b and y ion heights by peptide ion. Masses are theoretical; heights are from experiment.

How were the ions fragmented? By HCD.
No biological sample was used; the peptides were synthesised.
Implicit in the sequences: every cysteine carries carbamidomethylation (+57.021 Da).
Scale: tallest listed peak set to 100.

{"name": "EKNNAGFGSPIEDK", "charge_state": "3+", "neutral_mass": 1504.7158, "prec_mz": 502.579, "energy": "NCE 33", "ions": [[147.113,12,"y1+"],[258.145,3,"b2+"],[262.140,26,"y2+"],[301.163,67,"y5++"],[344.679,6,"y6++"],[372.188,1,"b3+"],[391.182,30,"y3+"],[486.231,6,"b4+"],[504.266,19,"y4+"],[557.268,2,"b5+"],[601.319,100,"y5+"],[614.289,11,"b6+"],[688.351,23,"y6+"],[745.373,71,"y7+"],[761.358,1,"b7+"],[892.441,15,"y8+"],[905.411,1,"b9+"],[949.463,13,"y9+"]]}

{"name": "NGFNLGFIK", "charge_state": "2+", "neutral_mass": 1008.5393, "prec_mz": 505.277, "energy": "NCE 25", "ions": [[147.113,27,"y1+"],[172.072,38,"b2+"],[260.197,14,"y2+"],[319.140,38,"b3+"],[346.211,2,"y6++"],[407.265,7,"y3+"],[419.745,6,"y7++"],[433.183,4,"b4+"],[448.255,2,"y8++"],[464.287,51,"y4+"],[546.267,4,"b5+"],[577.371,29,"y5+"],[691.414,100,"y6+"],[750.357,2,"b7+"],[838.482,48,"y7+"],[863.441,2,"b8+"],[895.504,35,"y8+"]]}

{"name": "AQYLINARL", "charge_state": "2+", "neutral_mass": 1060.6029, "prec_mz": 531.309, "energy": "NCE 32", "ions": [[200.103,55,"b2+"],[288.203,2,"y2+"],[359.240,4,"y3+"],[363.166,16,"b3+"],[473.283,27,"y4+"],[476.250,2,"b4+"],[586.367,50,"y5+"],[699.451,45,"y6+"],[862.515,100,"y7+"]]}

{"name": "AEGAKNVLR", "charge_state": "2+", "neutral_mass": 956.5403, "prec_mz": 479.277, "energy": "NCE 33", "ions": [[175.119,41,"y1+"],[201.087,30,"b2+"],[258.108,29,"b3+"],[288.203,10,"y2+"],[315.208,11,"y5++"],[329.146,4,"b4+"],[350.727,9,"y6++"],[379.238,66,"y7++"],[387.271,13,"y3+"],[443.759,33,"y8++"],[501.314,58,"y4+"],[571.283,2,"b6+"],[629.409,44,"y5+"],[670.352,4,"b7+"],[700.446,16,"y6+"],[757.468,100,"y7+"],[783.436,3,"b8+"],[886.510,8,"y8+"]]}

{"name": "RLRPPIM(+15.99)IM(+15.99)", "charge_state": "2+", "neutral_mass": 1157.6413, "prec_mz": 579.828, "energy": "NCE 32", "ions": [[166.053,100,"y1+"],[270.192,5,"b2+"],[279.137,48,"y2+"],[367.245,31,"b6++"],[426.173,12,"y3+"],[426.294,68,"b3+"],[440.763,34,"b7++"],[497.305,44,"b8++"],[733.362,42,"y6+"],[733.483,6,"b6+"],[1002.547,8,"y8+"]]}

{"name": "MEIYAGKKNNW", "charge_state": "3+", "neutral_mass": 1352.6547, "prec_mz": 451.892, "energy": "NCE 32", "ions": [[205.097,21,"y1+"],[261.090,75,"b2+"],[319.140,8,"y2+"],[345.190,2,"y5++"],[373.701,10,"y6++"],[374.174,9,"b3+"],[409.219,36,"y7++"],[433.183,3,"y3+"],[490.751,100,"y8++"],[547.293,49,"y9++"],[561.278,33,"y4+"],[611.814,47,"y10++"],[689.373,11,"y5+"],[746.394,60,"y6+"],[817.432,83,"y7+"],[980.495,50,"y8+"]]}

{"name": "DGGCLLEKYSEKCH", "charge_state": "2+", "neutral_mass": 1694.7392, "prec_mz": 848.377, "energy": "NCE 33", "ions": [[156.077,100,"y1+"],[173.056,5,"b2+"],[230.077,5,"b3+"],[316.107,39,"y2+"],[390.108,29,"b4+"],[444.202,14,"y3+"],[476.221,2,"y7++"],[503.192,23,"b5+"],[573.245,6,"y4+"],[597.285,4,"y9++"],[616.276,11,"b6+"],[653.827,5,"y10++"],[660.277,18,"y5+"],[733.842,4,"y11++"],[745.319,6,"b7+"],[762.353,7,"y12++"],[770.842,7,"b13++"],[790.863,13,"y13++"],[823.340,19,"y6+"],[873.413,2,"b8+"],[951.435,18,"y7+"],[1036.477,8,"b9+"],[1080.478,17,"y8+"],[1123.509,4,"b10+"],[1193.562,12,"y9+"],[1252.551,5,"b11+"],[1306.646,2,"y10+"],[1380.646,2,"b12+"]]}

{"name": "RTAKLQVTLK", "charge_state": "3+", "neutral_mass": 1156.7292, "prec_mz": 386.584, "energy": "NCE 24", "ions": [[147.113,94,"y1+"],[260.197,9,"y2+"],[285.690,54,"b5++"],[294.689,6,"y5++"],[329.193,34,"b3+"],[349.719,17,"b6++"],[351.231,26,"y6++"],[361.245,23,"y3+"],[399.253,17,"b7++"],[449.777,54,"b8++"],[457.288,100,"b4+"],[460.313,60,"y4+"],[506.319,97,"b9++"],[570.372,23,"b5+"],[588.372,57,"y5+"],[698.431,14,"b6+"],[701.456,20,"y6+"],[797.499,11,"b7+"]]}

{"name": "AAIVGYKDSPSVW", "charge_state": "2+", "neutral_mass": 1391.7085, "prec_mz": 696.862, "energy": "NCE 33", "ions": [[143.081,13,"b2+"],[205.097,100,"y1+"],[256.166,81,"b3+"],[304.166,25,"y2+"],[355.234,10,"b4+"],[391.198,2,"y3+"],[412.255,9,"b5+"],[488.250,20,"y4+"],[575.319,9,"b6+"],[703.414,2,"b7+"],[905.473,20,"b9+"],[981.468,8,"y8+"],[1002.525,2,"b10+"],[1038.489,33,"y9+"],[1089.557,14,"b11+"],[1137.557,15,"y10+"],[1188.626,7,"b12+"],[1250.642,1,"y11+"]]}

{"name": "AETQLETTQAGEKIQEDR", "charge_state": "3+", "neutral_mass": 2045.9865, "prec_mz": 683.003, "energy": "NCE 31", "ions": [[175.119,18,"y1+"],[201.087,48,"b2+"],[290.146,10,"y2+"],[302.135,8,"b3+"],[394.717,2,"y6++"],[419.188,7,"y3+"],[430.193,5,"b4+"],[487.749,6,"y8++"],[523.267,10,"y9++"],[543.277,4,"b5+"],[547.247,19,"y4+"],[587.297,9,"y10++"],[637.820,23,"y11++"],[660.331,14,"y5+"],[688.344,51,"y12++"],[752.866,79,"y13++"],[788.426,10,"y6+"],[809.408,100,"y14++"],[873.437,14,"y15++"],[917.469,5,"y7+"],[923.961,29,"y16++"],[974.490,28,"y8+"],[1045.527,21,"y9+"],[1173.586,8,"y10+"],[1274.634,7,"y11+"],[1375.681,4,"y12+"],[1504.724,4,"y13+"]]}

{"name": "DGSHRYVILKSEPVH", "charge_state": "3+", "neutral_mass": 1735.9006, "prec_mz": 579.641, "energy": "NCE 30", "ions": [[156.077,100,"y1+"],[348.687,16,"y6++"],[352.198,27,"y3+"],[358.659,12,"b6++"],[405.229,7,"y7++"],[408.193,48,"b7++"],[461.771,6,"y8++"],[464.735,35,"b8++"],[521.277,14,"b9++"],[568.273,48,"y5+"],[585.325,12,"b10++"],[693.362,14,"b12++"],[696.367,32,"y6+"],[741.889,7,"b13++"],[782.933,12,"y13++"],[791.423,47,"b14++"],[809.452,24,"y7+"],[815.379,23,"b7+"],[922.536,7,"y8+"],[928.464,35,"b8+"],[1041.548,30,"b9+"]]}

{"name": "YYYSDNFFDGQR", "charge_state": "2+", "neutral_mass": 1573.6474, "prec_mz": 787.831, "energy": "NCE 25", "ions": [[175.119,6,"y1+"],[303.178,2,"y2+"],[327.134,64,"b2+"],[360.199,22,"y3+"],[475.226,18,"y4+"],[490.197,9,"b3+"],[577.229,3,"b4+"],[622.294,28,"y5+"],[624.768,23,"y10++"],[692.256,3,"b5+"],[706.299,8,"y11++"],[769.363,20,"y6+"],[806.299,2,"b6+"],[883.406,23,"y7+"],[953.368,3,"b7+"],[998.433,25,"y8+"],[1085.465,75,"y9+"],[1215.463,1,"b9+"],[1248.528,100,"y10+"],[1411.591,6,"y11+"]]}

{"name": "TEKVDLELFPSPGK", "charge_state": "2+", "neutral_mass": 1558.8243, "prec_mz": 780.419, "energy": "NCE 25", "ions": [[147.113,2,"y1+"],[204.134,2,"y2+"],[231.098,12,"b2+"],[301.187,55,"y3+"],[359.193,21,"b3+"],[388.219,9,"y4+"],[458.261,46,"b4+"],[485.272,79,"y5+"],[573.288,20,"b5+"],[632.340,48,"y6+"],[665.374,100,"y12++"],[686.372,20,"b6+"],[729.896,7,"y13++"],[745.424,27,"y7+"],[815.415,16,"b7+"],[874.467,31,"y8+"],[928.499,26,"b8+"],[987.551,25,"y9+"],[1075.567,43,"b9+"],[1102.578,77,"y10+"],[1172.620,2,"b10+"],[1201.646,51,"y11+"],[1259.652,21,"b11+"],[1329.741,9,"y12+"]]}

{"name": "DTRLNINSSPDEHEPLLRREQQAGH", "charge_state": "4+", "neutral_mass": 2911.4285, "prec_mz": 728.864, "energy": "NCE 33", "ions": [[156.077,39,"y1+"],[217.082,4,"b2+"],[284.135,4,"y3+"],[300.659,9,"b5++"],[357.201,6,"b6++"],[373.183,9,"b3+"],[412.194,1,"y4+"],[414.222,11,"b7++"],[435.578,2,"y11+++"],[457.738,19,"b8++"],[478.592,2,"y12+++"],[486.267,8,"b4+"],[524.278,12,"y13+++"],[540.253,3,"y5+"],[567.292,17,"y14+++"],[600.310,69,"b5+"],[605.635,6,"y15+++"],[637.986,69,"y16+++"],[652.863,51,"y11++"],[666.996,10,"y17+++"],[696.007,1,"y18+++"],[713.394,44,"b6+"],[717.384,31,"y12++"],[740.345,2,"b13++"],[785.914,30,"y13++"],[804.866,2,"b14++"],[825.396,2,"y7+"],[827.437,21,"b7+"],[850.435,36,"y14++"],[899.459,5,"y23+++"],[907.948,24,"y15++"],[914.469,12,"b8+"],[919.794,4,"b24+++"],[956.475,100,"y16++"],[966.477,2,"b17++"],[999.991,15,"y17++"],[1001.501,15,"b9+"],[1043.507,17,"y18++"],[1044.527,9,"b18++"],[1098.554,1,"b10+"],[1100.528,6,"y19++"],[1213.581,3,"b11+"]]}